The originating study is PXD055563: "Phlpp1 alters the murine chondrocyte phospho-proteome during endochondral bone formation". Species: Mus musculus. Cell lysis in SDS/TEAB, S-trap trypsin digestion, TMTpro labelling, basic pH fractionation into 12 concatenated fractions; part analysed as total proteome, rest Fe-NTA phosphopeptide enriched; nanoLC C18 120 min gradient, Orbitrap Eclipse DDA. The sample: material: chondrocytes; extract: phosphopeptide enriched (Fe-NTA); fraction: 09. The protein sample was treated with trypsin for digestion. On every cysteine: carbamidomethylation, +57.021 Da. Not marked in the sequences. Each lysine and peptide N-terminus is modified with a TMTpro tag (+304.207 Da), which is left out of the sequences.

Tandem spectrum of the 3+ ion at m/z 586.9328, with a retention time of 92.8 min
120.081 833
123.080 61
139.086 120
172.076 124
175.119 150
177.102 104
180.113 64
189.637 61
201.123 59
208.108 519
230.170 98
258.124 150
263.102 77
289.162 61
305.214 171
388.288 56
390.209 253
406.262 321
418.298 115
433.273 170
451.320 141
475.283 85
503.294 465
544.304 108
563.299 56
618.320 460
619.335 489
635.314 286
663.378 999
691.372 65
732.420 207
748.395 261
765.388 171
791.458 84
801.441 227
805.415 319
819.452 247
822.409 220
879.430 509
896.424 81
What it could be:
1. TCS(+79.97)FGGFDLTNR - fairly high, 95%
PTMs: phosphorylation on S3; Calculated mass: 1757.7769 Da; Share of listed intensity explained: 45%; Source protein: SAM and SH3 domain-containing protein 1 (Sash1, P59808); Location: 398-409; Organism: Mus musculus; Precursor neutral mass: 1757.777 Da; Order taken from the database: C2-F4
Identified fragments:
120.081 833 imm F
123.080 61 unassigned
139.086 120 unassigned
172.076 124 unassigned
175.119 150 y1
177.102 104 unassigned
180.113 64 unassigned
189.637 61 unassigned
201.123 59 unassigned
208.108 519 unassigned
230.170 98 unassigned
258.124 150 unassigned
263.102 77 int FD
289.162 61 y2
305.214 171 intact tag
388.288 56 unassigned
390.209 253 y3
406.262 321 b1
418.298 115 unassigned
433.273 170 unassigned
451.320 141 unassigned
475.283 85 unassigned
503.294 465 y4
544.304 108 unassigned
563.299 56 unassigned
618.320 460 y5
619.335 489 unassigned
635.314 286 b3-H3PO4
663.378 999 unassigned
691.372 65 unassigned
732.420 207 unassigned
748.395 261 unassigned
765.388 171 y6
791.458 84 unassigned
801.441 227 unassigned
805.415 319 unassigned
819.452 247 unassigned
822.409 220 y7
879.430 509 y8
896.424 81 b6-H3PO4